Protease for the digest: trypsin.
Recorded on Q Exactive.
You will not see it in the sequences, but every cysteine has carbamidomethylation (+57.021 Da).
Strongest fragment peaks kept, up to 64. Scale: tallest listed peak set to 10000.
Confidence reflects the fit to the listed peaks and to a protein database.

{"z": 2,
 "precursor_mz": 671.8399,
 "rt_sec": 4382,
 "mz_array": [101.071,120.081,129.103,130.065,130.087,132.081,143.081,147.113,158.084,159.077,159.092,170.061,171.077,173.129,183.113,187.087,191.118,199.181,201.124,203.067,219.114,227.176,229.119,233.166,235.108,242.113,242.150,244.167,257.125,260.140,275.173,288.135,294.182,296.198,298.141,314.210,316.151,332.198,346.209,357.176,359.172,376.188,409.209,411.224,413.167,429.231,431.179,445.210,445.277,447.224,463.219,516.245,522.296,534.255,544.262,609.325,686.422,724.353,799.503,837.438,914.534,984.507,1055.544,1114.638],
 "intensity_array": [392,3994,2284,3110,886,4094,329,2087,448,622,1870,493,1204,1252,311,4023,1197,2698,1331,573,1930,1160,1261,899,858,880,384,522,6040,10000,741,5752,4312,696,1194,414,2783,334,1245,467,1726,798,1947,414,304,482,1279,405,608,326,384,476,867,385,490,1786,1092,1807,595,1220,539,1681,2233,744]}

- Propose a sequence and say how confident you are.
  - TWAFIDSLDFK 99%

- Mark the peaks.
  imm F (120.081); y1-H2O (129.103); y1-NH3 (130.087); y1 (147.113); imm W (159.092); internal-SL-CO (173.129); internal-SL-H2O (183.113); internal-AF-CO (191.118); internal-SL (201.124); internal-DS (203.067); internal-AF (219.114); internal-ID (229.119); a2 (260.140); b2 (288.135); y2 (294.182); internal-IDS-H2O (298.141); internal-IDS (316.151); internal-AFI (332.198); b3 (359.172); internal-FID (376.188); y3 (409.209); internal-DSLD (431.179); internal-AFID (447.224); internal-FIDS (463.219); y4 (522.296); y5 (609.325); y6 (724.353); y7 (837.438); y8 (984.507); y9 (1055.544)
Further peaks fit a co-eluting peptide: LLSLDLGALVAGAK/2 at m/z 670.91, with b2 (227.176); y3 (275.173); b3 (314.210); y4 (346.209); y5 (445.277); y8 (686.422); y9 (799.503); y10 (914.534)